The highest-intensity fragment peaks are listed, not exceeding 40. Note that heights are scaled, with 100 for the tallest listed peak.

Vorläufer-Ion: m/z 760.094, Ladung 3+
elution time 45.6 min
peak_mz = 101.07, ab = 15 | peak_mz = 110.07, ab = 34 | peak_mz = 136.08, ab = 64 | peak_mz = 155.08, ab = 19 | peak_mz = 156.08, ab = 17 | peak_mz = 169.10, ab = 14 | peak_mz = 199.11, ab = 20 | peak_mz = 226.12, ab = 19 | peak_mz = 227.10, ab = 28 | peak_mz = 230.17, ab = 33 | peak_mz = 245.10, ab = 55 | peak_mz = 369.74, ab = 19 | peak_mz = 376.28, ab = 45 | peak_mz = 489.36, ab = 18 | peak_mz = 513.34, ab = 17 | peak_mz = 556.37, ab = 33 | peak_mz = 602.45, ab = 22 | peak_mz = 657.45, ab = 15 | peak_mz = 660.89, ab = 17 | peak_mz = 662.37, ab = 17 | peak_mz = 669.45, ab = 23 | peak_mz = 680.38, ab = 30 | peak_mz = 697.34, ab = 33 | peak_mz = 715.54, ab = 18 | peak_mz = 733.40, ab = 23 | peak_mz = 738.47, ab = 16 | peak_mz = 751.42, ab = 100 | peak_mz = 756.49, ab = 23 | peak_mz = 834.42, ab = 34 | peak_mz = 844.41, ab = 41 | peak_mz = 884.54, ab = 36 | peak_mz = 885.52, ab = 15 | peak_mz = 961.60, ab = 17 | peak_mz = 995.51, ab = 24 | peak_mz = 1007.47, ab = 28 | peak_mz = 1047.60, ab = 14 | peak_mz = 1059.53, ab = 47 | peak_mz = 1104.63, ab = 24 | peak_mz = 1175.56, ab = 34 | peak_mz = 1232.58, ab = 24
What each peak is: {"immonium Q": 101.07, "immonium H": 110.07, "cleaved tag": 230.17, "y1": 376.28, "y2": 489.36, "y3": 602.45, "y4": 715.54}
Best hit: (tmt)-LDALQDTGMN(deam)HHLLLK(tmt)
Probability: 0.60
Next best: (tmt)-LDALQ(deam)DTGMNHHLLLK(tmt) (prob. 0.10); anything else (prob. 0.30)
The doubt is over which residue is modified.
Measured neutral mass: 2277.260 Da

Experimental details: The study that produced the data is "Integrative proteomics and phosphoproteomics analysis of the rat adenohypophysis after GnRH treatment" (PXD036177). The sample was sourced from Rattus norvegicus. Experimental condition: material: adenohypophysis; multiplexed conditions: negative control and GnRH (gonadorelin) treated. Proteins were digested with trypsin. Precursors were fragmented using HCD; instrument: Q Exactive HF.